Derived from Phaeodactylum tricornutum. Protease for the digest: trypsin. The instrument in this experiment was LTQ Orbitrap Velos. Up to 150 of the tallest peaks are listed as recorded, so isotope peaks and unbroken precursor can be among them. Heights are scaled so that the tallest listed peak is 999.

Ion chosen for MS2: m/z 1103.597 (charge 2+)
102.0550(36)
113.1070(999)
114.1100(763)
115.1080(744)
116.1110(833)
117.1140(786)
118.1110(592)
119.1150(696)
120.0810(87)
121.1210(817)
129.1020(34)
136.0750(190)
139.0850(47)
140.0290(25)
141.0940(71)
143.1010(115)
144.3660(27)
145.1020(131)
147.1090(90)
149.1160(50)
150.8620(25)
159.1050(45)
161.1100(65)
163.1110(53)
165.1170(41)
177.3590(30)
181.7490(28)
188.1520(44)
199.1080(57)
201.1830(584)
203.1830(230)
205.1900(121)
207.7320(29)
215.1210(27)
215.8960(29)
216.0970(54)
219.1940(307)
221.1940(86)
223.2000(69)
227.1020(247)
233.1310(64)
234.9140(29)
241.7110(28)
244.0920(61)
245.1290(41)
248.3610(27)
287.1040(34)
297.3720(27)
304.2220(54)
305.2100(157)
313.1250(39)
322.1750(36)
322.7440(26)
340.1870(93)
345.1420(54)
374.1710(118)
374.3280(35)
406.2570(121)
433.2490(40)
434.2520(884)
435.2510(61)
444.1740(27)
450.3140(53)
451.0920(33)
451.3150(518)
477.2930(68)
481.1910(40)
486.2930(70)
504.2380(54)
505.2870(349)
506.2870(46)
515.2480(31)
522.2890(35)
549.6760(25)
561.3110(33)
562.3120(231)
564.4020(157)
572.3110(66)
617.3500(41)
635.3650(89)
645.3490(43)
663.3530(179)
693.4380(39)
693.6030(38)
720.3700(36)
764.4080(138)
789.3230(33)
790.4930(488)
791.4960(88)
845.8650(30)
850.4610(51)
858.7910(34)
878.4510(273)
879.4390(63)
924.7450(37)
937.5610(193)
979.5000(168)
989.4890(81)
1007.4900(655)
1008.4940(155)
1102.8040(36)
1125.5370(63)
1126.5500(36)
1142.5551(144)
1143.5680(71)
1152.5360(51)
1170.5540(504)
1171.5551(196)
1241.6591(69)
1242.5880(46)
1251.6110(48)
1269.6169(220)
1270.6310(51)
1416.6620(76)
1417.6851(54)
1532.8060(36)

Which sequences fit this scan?
(+304.21)-EAGTTNEYVFPQ(+0.98)IK(+304.21)
Reliability: secure, 99%

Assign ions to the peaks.
102.0550 imm(E)
113.1070 reporter
114.1100 reporter
115.1080 reporter
116.1110 reporter
117.1140 reporter
118.1110 reporter
119.1150 reporter
121.1210 reporter
136.0750 imm(Y)
199.1080 internal PQ(+0.98)-CO
216.0970 internal TN
227.1020 internal PQ(+0.98)
244.0920 internal NE
245.1290 internal FP
305.2100 cleaved tag
340.1870 internal PQ(+0.98)I
374.1710 internal FPQ(+0.98)
406.2570 a1
434.2520 b1
435.2510 b1 13C
451.3150 y1
477.2930 a2
505.2870 b2
506.2870 b2 13C
562.3120 b3
564.4020 y2
635.3650 a4
645.3490 b4-H2O
663.3530 b4
693.4380 y3
764.4080 b5
790.4930 y4
791.4960 y4 13C
878.4510 b6
937.5610 y5
979.5000 a7
989.4890 b7-H2O
1007.4900 b7
1008.4940 b7 13C
1142.5551 a8
1143.5680 a8 13C
1152.5360 b8-H2O
1170.5540 b8
1171.5551 b8 13C
1251.6110 b9-H2O
1269.6169 b9
1270.6310 b9 13C

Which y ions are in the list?
y1, y2, y3, y4 and y5.

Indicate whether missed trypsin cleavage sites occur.
No.

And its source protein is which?
Triosephosphate isomerase/glyceraldehyde-3-phosphate dehydrogenase (TPI-GapC3, Q9LE93), residues 159 to 172.

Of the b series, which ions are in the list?
b1, b2, b3, b4, b5, b6, b7, b8 and b9.